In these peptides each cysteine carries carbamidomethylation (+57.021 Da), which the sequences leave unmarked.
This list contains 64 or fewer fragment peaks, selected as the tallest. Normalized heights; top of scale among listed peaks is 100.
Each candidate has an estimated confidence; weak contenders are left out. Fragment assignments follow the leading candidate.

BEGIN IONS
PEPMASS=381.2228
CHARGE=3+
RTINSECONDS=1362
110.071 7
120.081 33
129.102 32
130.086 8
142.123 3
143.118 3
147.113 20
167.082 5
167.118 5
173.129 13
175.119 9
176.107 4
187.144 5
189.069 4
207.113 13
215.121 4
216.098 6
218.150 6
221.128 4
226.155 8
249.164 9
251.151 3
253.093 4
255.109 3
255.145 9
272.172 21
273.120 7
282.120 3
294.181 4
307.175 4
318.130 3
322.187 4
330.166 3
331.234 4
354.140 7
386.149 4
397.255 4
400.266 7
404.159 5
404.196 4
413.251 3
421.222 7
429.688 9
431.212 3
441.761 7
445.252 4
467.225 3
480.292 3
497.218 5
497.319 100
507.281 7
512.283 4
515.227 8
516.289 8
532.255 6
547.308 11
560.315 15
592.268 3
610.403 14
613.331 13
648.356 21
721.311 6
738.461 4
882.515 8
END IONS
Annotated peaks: y1 +R (175.119) | y2 +P (272.172) | y3 +K (400.266) | y4 +P (497.319) | y4^2 (249.164) | y5 +L (610.403) | y6 +Q (738.461) | y7^2 +S (413.251) | y8 +G (882.515) | y8^2 (441.761) | y9^2 +M (507.281) | b4 (404.196) | b5 +Q (532.255) | y2-NH3 (255.145) | y4-NH3 (480.292) | b5-NH3 (515.227) | int(GSQ-H2O) (255.109) | int(GSQ) (273.120) | int(MGSQ) (404.159)
Assignment: KMGSQLPKPR
P(correct): 99%
Elemental formula: C49H88N16O13S
Monoisotopic mass: 1140.6437 Da
Matched intensity: 41%
Backbone bonds with an ion: 9 of 9
Protein match: Fetal and adult testis-expressed transcript protein (FATE1, Q969F0)

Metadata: Taxonomy: Homo sapiens. Recorded for this sample: clinical group: histologically normal; time: adult; material: testis; extract: basic reversed-phase peptide fractionation; method: basic reversed-phase fractionation, LTQ Orbitrap Elite; fraction: 01. Digestion of the proteins employed trypsin. Note that fragmentation was by HCD.